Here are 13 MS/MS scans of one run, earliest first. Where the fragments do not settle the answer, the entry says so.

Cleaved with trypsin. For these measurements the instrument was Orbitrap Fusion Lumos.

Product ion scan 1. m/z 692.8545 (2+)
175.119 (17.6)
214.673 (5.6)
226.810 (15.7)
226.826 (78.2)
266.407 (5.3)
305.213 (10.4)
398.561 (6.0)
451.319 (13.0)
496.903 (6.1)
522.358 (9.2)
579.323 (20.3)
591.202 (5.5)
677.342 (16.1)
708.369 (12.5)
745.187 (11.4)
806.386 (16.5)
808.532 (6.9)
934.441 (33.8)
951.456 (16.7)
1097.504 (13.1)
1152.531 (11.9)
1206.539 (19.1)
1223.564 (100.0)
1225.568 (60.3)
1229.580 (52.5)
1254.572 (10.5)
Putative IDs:
1) (+304.21)-ENEQ(+0.98)QYIR (0.99)
Chemical formula: C53[13C]7H94N14[15N]2O21 | Calculated monoisotopic mass: 1383.6955 Da | Intensity explained: 27% | Backbone bonds with an ion: 6 of 7 | Neutral mass: 1383.694 Da
Identified fragments:
y1 175.119
y4 579.323
y5 708.369
y7 951.456
b3 677.342
b4 806.386
b5 934.441
b6 1097.504
intact tag 305.213

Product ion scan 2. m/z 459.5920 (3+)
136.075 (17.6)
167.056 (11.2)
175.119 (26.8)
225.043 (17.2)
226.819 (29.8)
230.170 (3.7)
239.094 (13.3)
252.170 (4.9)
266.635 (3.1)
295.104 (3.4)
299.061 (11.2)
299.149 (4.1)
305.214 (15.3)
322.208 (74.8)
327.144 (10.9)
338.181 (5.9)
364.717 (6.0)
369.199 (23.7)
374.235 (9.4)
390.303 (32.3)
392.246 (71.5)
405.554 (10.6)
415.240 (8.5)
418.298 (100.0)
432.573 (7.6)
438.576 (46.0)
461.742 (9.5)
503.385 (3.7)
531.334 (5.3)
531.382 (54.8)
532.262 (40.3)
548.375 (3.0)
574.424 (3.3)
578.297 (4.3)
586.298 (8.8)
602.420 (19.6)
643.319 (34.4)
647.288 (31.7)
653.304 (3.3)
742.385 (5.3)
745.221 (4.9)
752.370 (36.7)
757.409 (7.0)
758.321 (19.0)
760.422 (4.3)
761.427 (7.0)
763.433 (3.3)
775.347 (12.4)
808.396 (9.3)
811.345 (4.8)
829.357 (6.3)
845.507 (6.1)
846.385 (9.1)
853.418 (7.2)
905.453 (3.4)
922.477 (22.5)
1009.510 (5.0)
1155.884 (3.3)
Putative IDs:
1) (+304.21)-IIAQDYGHR (0.99)
Chemical formula: C55[13C]7H98N16[15N]2O17 | Calculated monoisotopic mass: 1375.7533 Da | Intensity explained: 44% | Backbone bonds with an ion: 7 of 8 | Neutral mass: 1375.754 Da
Identified fragments:
y1 175.119
y3 369.199
y4 532.262
y4++ 266.635
y5 647.288
y6 775.347
y7 846.385
b1 418.298
b2 531.382
b3 602.420
b5 845.507
y6-NH3 758.321
y7-NH3 829.357
a1 390.303
a2 503.385
a3 574.424
imm. Y 136.075
intact tag 305.214

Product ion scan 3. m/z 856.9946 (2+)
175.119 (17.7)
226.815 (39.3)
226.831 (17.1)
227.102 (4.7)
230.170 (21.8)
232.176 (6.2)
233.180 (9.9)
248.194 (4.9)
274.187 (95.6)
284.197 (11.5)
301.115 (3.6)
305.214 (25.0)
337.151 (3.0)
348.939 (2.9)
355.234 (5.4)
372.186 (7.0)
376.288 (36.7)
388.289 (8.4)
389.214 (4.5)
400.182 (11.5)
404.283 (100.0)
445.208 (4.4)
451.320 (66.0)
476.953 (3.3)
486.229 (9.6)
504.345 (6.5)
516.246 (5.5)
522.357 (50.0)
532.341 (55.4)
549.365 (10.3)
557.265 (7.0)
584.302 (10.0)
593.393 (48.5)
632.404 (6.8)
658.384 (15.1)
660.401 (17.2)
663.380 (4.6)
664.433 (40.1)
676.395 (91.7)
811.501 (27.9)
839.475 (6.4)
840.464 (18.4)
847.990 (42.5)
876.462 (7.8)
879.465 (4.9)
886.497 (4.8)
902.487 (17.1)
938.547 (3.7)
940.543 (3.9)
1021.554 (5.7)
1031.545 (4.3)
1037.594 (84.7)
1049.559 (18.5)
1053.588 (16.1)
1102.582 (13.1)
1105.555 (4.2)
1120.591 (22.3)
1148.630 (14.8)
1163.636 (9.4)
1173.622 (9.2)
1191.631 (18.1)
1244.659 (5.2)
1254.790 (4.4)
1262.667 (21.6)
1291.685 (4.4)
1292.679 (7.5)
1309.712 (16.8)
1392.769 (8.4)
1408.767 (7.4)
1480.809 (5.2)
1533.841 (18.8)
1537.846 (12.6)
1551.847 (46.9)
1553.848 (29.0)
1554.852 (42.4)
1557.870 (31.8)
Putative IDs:
1) (+304.21)-VQQP(+15.99)EFAAAK(+304.21) (0.50)
Neutral mass: 1711.975 Da
Identified fragments:
y1 451.320
y2 522.357
y3 593.393
y4 664.433
y5 811.501
y6 940.543
y7 1053.588
y9 1309.712
b1 404.283
b2 532.341
b3 660.401
b5 902.487
b6 1049.559
b7 1120.591
b8 1191.631
b9 1262.667
y8-H2O 1163.636
y9-H2O 1291.685
y9-NH3 1292.679
b6-H2O 1031.545
b7-H2O 1102.582
b8-H2O 1173.622
b9-H2O 1244.659
a1 376.288
a2 504.345
a3 632.404
precursor-H2O++ 847.990
intact tag 305.214

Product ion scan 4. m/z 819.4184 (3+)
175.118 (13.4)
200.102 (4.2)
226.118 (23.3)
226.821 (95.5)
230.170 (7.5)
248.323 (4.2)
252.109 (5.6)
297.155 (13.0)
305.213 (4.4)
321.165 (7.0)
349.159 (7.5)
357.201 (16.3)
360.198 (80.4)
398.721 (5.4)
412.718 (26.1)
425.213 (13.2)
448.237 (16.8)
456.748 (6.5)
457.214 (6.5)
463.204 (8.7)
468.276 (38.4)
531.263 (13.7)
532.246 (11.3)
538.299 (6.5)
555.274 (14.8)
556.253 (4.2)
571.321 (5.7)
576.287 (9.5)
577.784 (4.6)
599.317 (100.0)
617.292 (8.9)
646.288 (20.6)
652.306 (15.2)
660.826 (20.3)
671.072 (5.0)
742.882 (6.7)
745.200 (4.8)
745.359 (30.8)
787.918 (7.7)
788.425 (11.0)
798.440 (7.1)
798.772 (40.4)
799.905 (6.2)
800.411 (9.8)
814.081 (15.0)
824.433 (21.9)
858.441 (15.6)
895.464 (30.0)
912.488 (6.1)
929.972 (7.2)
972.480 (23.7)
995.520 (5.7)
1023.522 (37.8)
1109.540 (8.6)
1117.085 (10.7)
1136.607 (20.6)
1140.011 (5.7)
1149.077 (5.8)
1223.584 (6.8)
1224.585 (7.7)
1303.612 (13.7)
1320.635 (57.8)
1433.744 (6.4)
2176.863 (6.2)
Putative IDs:
1) (+304.21)-YMPQAQLPNHNIVN(+0.98)GNGAGR (0.55)
2) (+304.21)-YMPQAQLPNHNIVNGN(+0.98)GAGR (0.40)
Localization is not certain.
Neutral mass: 2455.233 Da
Identified fragments under the best match:
y1 175.118
y4 360.198
y6 531.263
y7 646.288
y8 745.359
y9 858.441
y10 972.480
y11 1109.540
y11++ 555.274
y12 1223.584
y13 1320.635
y13++ 660.826
b1 468.276
b2 599.317
b4 824.433
b5 895.464
b6 1023.522
b7 1136.607
b10++ 742.882
b11++ 799.905
y5-NH3 457.214
y13-NH3 1303.612
y13-NH3++ 652.306
a2 571.321
int QA 200.102
int PQ 226.118
int NH 252.109
int PQA 297.155
int PNH 349.159
int PQAQ 425.213
int PNHN 463.204
int PQAQL 538.299
int PNHNI 576.287
intact tag 305.213
b11++ M+1 800.411
y12 M+1 1224.585

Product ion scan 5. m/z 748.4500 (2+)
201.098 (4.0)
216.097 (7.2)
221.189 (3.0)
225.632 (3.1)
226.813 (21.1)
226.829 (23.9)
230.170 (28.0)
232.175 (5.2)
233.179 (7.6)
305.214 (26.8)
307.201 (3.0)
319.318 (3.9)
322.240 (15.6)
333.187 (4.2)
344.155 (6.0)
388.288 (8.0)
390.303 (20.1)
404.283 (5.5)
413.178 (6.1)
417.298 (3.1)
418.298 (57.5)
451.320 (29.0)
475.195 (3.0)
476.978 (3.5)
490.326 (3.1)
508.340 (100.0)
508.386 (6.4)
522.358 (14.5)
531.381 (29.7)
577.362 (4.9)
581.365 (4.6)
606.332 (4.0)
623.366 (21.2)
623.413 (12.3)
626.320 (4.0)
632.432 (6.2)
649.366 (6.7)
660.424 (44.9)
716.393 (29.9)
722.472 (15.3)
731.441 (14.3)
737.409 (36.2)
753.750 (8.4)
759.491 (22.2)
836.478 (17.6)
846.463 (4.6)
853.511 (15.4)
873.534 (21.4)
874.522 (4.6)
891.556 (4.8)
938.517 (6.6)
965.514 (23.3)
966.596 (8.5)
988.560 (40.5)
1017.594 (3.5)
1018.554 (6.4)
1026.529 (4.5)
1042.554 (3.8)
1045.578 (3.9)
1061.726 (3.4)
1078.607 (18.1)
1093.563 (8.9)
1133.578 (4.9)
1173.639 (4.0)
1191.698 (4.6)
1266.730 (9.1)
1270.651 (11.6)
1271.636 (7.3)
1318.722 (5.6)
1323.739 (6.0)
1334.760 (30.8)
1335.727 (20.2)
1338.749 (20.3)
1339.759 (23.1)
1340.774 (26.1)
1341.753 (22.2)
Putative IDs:
1) (+304.21)-LIEVNN(+0.98)GK(+304.21) (0.99)
Chemical formula: C54[13C]14H116N12[15N]4O20 | Calculated monoisotopic mass: 1494.8903 Da | Intensity explained: 48% | Backbone bonds with an ion: 7 of 7 | Neutral mass: 1494.885 Da
Identified fragments:
y1 451.320
y2 508.340
y3 623.366
y4 737.409
y5 836.478
y6 965.514
y7 1078.607
b1 418.298
b2 531.381
b3 660.424
b4 759.491
b5 873.534
b6 988.560
b7 1045.578
y2-H2O 490.326
a1 390.303
a3 632.432
intact tag 305.214

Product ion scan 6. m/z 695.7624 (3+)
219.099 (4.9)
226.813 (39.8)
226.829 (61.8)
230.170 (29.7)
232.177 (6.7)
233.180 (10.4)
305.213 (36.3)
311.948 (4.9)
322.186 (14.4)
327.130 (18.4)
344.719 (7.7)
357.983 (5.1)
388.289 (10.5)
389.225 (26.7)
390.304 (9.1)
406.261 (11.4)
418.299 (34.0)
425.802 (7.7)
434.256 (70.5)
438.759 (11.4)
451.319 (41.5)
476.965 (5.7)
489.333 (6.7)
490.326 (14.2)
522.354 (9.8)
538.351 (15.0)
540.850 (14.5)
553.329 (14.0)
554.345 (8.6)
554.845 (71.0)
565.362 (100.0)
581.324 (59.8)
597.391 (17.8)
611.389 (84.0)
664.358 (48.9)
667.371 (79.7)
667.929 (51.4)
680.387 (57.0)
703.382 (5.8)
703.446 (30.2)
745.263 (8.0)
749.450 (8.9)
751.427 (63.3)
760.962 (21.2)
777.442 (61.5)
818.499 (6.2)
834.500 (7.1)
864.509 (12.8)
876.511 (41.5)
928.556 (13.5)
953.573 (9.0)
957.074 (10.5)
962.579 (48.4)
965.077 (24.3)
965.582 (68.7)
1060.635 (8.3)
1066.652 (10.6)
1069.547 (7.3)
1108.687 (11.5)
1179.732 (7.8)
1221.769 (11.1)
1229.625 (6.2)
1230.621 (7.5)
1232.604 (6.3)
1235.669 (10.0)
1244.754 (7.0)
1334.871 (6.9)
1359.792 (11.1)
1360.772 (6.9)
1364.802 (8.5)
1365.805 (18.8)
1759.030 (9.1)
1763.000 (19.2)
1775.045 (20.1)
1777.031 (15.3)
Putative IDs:
1) (+304.21)-IK(+304.21)EELIAN(+0.98)NK(+304.21) (0.99)
Chemical formula: C75[13C]21H164N16[15N]6O27 | Calculated monoisotopic mass: 2084.2663 Da | Intensity explained: 38% | Backbone bonds with an ion: 9 of 9 | Neutral mass: 2084.265 Da
Identified fragments:
y1 451.319
y2 565.362
y3 680.387
y4 751.427
y5 864.509
y8 1235.669
y9++ 834.500
b1 418.299
b2++ 425.802
b3++ 490.326
b4 1108.687
b4++ 554.845
b5 1221.769
b5++ 611.389
b6++ 667.929
b7++ 703.446
b8++ 760.962
a1 390.304
intact tag 305.213

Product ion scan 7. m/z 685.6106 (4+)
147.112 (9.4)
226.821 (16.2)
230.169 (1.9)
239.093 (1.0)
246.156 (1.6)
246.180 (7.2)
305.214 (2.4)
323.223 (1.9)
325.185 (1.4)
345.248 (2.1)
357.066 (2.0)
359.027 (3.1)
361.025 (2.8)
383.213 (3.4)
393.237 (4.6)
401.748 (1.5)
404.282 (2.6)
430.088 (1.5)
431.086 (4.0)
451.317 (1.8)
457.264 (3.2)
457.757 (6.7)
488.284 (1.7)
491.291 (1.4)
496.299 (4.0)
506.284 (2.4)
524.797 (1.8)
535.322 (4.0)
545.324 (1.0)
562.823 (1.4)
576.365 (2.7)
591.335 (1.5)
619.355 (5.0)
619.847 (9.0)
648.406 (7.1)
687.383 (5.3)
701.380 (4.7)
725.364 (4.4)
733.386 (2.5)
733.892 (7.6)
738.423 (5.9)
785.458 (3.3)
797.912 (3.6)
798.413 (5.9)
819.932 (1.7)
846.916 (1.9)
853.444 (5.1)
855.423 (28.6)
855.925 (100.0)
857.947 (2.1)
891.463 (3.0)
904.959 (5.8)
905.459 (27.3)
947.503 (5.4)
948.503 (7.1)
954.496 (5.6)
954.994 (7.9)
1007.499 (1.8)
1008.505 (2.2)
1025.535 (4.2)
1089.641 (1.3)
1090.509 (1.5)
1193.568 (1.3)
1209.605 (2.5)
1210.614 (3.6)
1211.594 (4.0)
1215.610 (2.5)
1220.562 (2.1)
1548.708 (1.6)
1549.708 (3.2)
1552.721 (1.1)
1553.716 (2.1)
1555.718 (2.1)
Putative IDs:
1) (+304.21)-VMIHQ(+0.98)PLGGYQGQATDIEIHAR (0.98)
Chemical formula: C114[13C]7H192N32[15N]2O36S | Calculated monoisotopic mass: 2738.4135 Da | Intensity explained: 46% | Backbone bonds with an ion: 18 of 21 | Neutral mass: 2738.413 Da
Identified fragments:
y2 246.156
y3 383.213
y4 496.299
y6 738.423
y7 853.444
y8 954.496
y9 1025.535
y11 1210.614
b1 404.282
b2 535.322
b3 648.406
b4 785.458
b4++ 393.237
b5++ 457.757
b6++ 506.284
b7++ 562.823
b8++ 591.335
b9++ 619.847
b10++ 701.380
b13++ 857.947
y9-NH3 1008.505
y16-H2O++ 855.925
int PLGG 325.185
intact tag 305.214

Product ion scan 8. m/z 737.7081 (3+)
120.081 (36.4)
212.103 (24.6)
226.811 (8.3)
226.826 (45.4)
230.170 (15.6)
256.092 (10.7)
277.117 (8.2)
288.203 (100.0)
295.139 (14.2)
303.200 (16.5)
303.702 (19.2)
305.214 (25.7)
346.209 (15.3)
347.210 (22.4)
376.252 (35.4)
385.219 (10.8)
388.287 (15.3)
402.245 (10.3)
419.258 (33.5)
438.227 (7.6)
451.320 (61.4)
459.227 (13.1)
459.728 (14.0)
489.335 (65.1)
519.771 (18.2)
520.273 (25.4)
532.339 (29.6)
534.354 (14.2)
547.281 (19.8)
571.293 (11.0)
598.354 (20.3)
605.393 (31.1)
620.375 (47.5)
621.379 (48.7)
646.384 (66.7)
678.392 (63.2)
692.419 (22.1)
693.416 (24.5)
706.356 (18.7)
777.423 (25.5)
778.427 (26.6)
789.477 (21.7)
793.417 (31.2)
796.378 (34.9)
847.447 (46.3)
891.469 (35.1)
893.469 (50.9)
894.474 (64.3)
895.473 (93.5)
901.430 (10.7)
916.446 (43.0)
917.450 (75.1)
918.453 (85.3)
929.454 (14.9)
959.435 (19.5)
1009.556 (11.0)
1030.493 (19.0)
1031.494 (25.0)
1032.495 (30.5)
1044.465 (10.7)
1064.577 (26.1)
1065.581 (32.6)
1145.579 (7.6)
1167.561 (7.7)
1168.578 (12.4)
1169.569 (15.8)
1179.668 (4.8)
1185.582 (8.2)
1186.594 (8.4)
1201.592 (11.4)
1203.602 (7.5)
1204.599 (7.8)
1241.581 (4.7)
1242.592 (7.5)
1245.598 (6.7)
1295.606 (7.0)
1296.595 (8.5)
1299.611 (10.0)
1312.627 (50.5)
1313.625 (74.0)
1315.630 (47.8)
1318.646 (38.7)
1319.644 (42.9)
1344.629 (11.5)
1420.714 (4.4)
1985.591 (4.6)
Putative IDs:
1) (+304.21)-NLNMNFELSDEM(+15.99)K(+304.21) picked at isotope +2 (0.99)
Chemical formula: C82[13C]14H155N19[15N]4O31S2 | Calculated monoisotopic mass: 2208.1052 Da | Intensity explained: 21% | Backbone bonds with an ion: 9 of 12 | Neutral mass: 2210.102 Da (M+2 peak)
Identified fragments:
y1 451.320
y2 598.354
y5 929.454
y8 1318.646
b1 419.258
b2 532.339
b3 646.384
b4 777.423
b5 891.469
b7 1167.561
y2-CH4SO 534.354
y4-CH4SO 778.427
imm. F 120.081
intact tag 305.214
y8 M+1 1319.644

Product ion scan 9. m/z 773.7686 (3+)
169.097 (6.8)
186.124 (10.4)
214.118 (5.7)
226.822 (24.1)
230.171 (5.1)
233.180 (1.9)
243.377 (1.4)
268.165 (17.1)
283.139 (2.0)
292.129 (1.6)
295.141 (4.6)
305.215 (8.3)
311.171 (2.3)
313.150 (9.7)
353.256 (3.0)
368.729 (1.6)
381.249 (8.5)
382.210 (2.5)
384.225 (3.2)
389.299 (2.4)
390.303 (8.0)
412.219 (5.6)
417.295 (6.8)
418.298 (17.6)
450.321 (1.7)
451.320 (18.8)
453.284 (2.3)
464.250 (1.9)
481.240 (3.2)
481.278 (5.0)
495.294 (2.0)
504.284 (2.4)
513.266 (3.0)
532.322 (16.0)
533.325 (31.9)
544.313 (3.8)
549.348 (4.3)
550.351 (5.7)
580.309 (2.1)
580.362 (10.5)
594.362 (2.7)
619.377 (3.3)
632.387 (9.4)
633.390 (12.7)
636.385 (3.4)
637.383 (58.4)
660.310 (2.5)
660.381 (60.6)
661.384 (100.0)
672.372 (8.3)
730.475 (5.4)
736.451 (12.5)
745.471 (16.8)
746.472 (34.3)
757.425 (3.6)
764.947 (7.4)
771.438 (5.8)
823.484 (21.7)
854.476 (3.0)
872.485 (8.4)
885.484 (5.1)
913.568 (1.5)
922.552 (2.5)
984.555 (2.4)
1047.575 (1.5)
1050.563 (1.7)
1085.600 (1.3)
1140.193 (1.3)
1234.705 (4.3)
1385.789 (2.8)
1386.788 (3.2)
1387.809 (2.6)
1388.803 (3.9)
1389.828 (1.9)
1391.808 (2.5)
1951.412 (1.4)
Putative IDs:
1) NVPAVIYGAVTPTNVSVGEK(+304.21) (0.99)
Chemical formula: C98[13C]7H172N24[15N]2O32 | Calculated monoisotopic mass: 2318.2807 Da | Intensity explained: 34% | Backbone bonds with an ion: 15 of 19 | Neutral mass: 2318.284 Da
Identified fragments:
y1 451.320
y2 580.362
y3 637.383
y4 736.451
y4++ 368.729
y5 823.484
y6 922.552
y9 1234.705
b2 214.118
b3 311.171
b4 382.210
b5 481.278
b6 594.362
b7 757.425
b9 885.484
b10 984.555
b11 1085.600
y3-H2O 619.377
b5-NH3 464.250
a2 186.124
a5 453.284
int VPA 268.165
int YGA 292.129
int PTN-H2O 295.141
int PTN 313.150
int PAVI 381.249
int PTNV 412.219
int PAVIY 544.313
intact tag 305.215

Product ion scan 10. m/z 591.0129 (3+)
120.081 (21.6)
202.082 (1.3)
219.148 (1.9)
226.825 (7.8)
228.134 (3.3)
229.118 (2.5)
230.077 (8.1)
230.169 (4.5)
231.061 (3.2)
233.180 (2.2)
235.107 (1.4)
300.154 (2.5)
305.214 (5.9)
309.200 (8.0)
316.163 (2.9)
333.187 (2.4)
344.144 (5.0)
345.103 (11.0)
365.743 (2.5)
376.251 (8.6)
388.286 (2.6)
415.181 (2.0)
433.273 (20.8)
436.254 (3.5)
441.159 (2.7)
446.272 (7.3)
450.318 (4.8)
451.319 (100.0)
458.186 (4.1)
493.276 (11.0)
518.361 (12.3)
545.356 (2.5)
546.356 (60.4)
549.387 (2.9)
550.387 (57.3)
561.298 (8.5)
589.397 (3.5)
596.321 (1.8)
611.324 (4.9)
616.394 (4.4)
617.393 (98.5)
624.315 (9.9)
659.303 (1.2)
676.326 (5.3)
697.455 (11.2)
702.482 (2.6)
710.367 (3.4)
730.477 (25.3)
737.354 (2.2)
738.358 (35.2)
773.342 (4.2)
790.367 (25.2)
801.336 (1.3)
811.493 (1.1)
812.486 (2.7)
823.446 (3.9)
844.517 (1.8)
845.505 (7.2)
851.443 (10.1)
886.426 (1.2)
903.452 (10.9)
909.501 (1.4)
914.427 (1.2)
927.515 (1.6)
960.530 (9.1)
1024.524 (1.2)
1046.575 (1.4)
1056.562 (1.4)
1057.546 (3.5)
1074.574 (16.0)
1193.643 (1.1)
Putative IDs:
1) (+304.21)-AGIALN(+0.98)DNFVK(+304.21) (0.65)
2) (+304.21)-AGIALNDN(+0.98)FVK(+304.21) (0.30)
Localization is not certain.
Neutral mass: 1770.017 Da
Identified fragments under the best match:
y1 451.319
y2 550.387
y3 697.455
y4 811.493
b1 376.251
b2 433.273
b3 546.356
b4 617.393
b5 730.477
b6 845.505
b7 960.530
b8 1074.574
y5-NH3 909.501
y6-NH3 1024.524
b8-H2O 1056.562
b8-NH3 1057.546
a3 518.361
a4 589.397
a5 702.482
a8 1046.575
int DN-CO 202.082
int LN(+0.98) 229.118
int DN 230.077
int N(+0.98)D 231.061
int ALN(+0.98) 300.154
int LN(+0.98)D 344.144
int N(+0.98)DN 345.103
int ALN(+0.98)D 415.181
int LN(+0.98)DN 458.186
imm. F 120.081
intact tag 305.214

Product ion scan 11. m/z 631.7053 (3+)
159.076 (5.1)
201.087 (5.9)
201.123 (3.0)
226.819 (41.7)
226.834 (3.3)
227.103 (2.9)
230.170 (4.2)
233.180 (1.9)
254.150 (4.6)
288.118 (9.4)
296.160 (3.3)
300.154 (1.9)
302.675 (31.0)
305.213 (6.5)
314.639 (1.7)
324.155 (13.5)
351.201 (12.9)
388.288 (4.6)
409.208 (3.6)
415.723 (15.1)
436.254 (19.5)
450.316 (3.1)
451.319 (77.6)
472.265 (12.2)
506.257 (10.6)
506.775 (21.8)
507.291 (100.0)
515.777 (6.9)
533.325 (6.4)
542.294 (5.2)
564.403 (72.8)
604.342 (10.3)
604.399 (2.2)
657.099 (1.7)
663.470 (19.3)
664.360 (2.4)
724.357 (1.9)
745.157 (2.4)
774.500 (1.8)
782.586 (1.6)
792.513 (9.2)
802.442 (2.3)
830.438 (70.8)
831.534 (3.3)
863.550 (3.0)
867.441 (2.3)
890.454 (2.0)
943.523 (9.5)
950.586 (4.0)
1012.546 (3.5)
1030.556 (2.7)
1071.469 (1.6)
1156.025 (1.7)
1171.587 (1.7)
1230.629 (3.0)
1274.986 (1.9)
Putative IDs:
1) (+304.21)-MAPPQ(+0.98)ISAEVLK(+304.21) (0.99)
Chemical formula: C73[13C]14H147N15[15N]4O24S | Calculated monoisotopic mass: 1892.0938 Da | Intensity explained: 67% | Backbone bonds with an ion: 10 of 11 | Neutral mass: 1892.094 Da
Identified fragments:
y1 451.319
y2 564.403
y3 663.470
y4 792.513
y5 863.550
y6 950.586
b1 436.254
b2 507.291
b3 604.342
b5 830.438
b6 943.523
b7 1030.556
b9 1230.629
y4-H2O 774.500
b7-H2O 1012.546
a5 802.442
int SA 159.076
int AE 201.087
int IS 201.123
int PQ(+0.98) 227.103
int SAE 288.118
int AEV 300.154
int PPQ(+0.98) 324.155
intact tag 305.213

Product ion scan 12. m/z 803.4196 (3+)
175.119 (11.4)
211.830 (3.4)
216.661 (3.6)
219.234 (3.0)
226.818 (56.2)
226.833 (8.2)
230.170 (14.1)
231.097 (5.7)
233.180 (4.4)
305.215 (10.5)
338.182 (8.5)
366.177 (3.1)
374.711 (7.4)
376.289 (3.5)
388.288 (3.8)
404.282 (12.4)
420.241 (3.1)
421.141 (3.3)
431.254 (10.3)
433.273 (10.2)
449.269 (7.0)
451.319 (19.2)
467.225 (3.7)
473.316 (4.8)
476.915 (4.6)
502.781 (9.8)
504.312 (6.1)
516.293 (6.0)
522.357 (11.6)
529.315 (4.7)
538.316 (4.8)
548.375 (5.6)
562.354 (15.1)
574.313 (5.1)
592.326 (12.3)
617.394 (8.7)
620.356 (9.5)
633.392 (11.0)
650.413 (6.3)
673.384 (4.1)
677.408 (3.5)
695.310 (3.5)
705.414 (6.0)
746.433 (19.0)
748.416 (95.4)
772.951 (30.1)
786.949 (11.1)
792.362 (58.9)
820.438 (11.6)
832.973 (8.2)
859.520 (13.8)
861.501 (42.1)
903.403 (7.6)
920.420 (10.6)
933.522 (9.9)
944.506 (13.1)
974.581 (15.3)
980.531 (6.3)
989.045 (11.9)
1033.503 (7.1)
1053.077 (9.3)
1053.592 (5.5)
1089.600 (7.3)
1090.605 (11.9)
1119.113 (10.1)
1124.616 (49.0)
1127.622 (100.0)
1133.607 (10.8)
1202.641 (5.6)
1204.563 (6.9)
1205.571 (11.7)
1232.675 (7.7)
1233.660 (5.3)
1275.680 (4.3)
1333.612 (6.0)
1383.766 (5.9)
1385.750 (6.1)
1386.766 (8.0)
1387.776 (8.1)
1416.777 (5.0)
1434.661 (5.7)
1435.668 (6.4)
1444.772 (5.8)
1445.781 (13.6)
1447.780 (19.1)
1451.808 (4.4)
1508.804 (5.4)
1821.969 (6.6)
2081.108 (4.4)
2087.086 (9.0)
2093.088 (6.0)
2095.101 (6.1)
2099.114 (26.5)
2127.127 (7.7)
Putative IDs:
1) (+304.21)-GSLADILTQ(+0.98)GNLQPNNEYR (0.70)
2) (+304.21)-GSLADILTQGN(+0.98)LQPNNEYR (0.30)
Localization is not certain.
Neutral mass: 2407.237 Da
Identified fragments under the best match:
y1 175.119
y2 338.182
y3 467.225
y5 695.310
y6 792.362
y7 920.420
y8 1033.503
y10 1204.563
y11 1333.612
y12 1434.661
b2 449.269
b3 562.354
b4 633.392
b5 748.416
b6 861.501
b7 974.581
y7-NH3 903.403
b2-H2O 431.254
intact tag 305.215
y12 M+1 1435.668

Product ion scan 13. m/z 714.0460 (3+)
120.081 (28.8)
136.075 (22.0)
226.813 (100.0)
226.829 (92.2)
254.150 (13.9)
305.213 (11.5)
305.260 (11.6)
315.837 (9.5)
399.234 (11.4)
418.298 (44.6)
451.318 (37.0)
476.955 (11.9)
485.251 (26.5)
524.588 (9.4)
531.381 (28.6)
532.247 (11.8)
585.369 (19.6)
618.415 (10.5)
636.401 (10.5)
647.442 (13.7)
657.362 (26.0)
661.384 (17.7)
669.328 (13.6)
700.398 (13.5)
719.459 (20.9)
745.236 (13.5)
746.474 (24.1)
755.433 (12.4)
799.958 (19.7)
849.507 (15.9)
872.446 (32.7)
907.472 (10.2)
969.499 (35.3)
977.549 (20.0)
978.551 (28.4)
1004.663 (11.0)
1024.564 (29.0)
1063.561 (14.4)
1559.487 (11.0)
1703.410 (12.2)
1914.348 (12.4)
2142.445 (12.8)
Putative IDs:
1) (+304.21)-LLSQYDFPGDDTPIVR (0.99)
Chemical formula: C91[13C]7H151N21[15N]2O30 | Calculated monoisotopic mass: 2139.1173 Da | Intensity explained: 35% | Backbone bonds with an ion: 9 of 15 | Neutral mass: 2139.116 Da
Identified fragments:
y5 585.369
y6 700.398
y8 872.446
y9 969.499
y9++ 485.251
b1 418.298
b2 531.381
b3 618.415
b4 746.474
b6 1024.564
imm. F 120.081
imm. Y 136.075
intact tag 305.213